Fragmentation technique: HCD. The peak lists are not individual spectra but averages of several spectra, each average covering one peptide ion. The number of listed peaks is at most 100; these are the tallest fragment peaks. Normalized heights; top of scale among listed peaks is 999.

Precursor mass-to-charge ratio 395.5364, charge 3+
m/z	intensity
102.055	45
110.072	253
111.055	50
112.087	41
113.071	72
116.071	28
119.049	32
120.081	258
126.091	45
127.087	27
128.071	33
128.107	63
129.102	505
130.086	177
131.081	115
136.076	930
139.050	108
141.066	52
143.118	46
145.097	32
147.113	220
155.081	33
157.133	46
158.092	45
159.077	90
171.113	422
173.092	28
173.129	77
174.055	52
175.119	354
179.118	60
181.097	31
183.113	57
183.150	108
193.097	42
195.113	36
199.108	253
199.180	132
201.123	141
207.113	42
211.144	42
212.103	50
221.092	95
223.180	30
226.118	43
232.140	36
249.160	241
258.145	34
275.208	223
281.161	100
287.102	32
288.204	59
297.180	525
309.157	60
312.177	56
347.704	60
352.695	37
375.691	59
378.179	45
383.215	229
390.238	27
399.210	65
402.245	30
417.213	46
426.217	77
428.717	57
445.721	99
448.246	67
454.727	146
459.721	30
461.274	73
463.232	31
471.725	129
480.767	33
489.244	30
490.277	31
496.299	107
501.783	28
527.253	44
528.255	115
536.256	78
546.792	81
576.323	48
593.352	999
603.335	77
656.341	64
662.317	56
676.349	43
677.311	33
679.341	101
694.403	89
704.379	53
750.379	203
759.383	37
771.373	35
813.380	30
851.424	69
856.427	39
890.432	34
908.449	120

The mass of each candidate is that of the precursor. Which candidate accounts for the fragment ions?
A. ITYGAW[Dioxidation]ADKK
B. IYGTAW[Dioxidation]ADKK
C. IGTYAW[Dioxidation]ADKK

B, i.e. IYGTAW[Dioxidation]ADKK. Matched b and y ions: 8 for A, 12 for B and 9 for C.

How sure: high, 99%
Peak assignments: y1-H2O 129.102, y1-NH3 130.086, immonium Y 136.076, y1 147.113, a2 249.160, y2 275.208, y6++ 375.691, y3 390.238, b4-H2O 417.213, y7++ 426.217, y8-H2O++ 445.721, y8++ 454.727, y4 461.274, y9-H2O++ 527.253, y9++ 536.256, y5-NH3 662.317, y5 679.341, y6 750.379, y7 851.424, y8-H2O 890.432, y8 908.449